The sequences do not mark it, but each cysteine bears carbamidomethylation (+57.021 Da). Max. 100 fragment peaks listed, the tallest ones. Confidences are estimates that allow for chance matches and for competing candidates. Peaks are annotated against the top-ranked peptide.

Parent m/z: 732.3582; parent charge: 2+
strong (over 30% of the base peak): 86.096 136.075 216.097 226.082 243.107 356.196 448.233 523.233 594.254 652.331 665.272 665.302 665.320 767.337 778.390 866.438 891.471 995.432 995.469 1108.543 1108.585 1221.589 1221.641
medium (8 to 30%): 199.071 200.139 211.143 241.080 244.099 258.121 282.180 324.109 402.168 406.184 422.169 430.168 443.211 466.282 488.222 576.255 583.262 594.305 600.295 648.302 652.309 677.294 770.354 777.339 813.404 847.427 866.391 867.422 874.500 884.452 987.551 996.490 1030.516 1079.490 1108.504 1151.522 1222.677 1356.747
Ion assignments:
652.331,y5
866.438,y7
995.469,y8
1108.543,y9
1221.641,y10
243.107,b2
356.196,b3
488.222,y4-NH3
226.082,b2-NH3
86.096,immonium L/I
Possible peptides:
* NQLLEVDFCIGR [90%]
Mods: only the fixed ones
Elemental formula: C63H102N18O20S
Mass error: -15.0 ppm
Share of listed intensity explained: 26%
Backbone bonds with an ion: 5 of 11
Protein: COP9 signalosome complex subunit 7b (COPS7B, Q9H9Q2)
Protein positions: 149-160
Residues the ladder does not order: N1-Q2, V6-D7, F8-R12

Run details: Derived from Homo sapiens. Sample conditions: material: induced pluripotent stem cells; strain: 32R1-P32. Protein digestion was performed with trypsin. Analysis was carried out on TripleTOF 5600.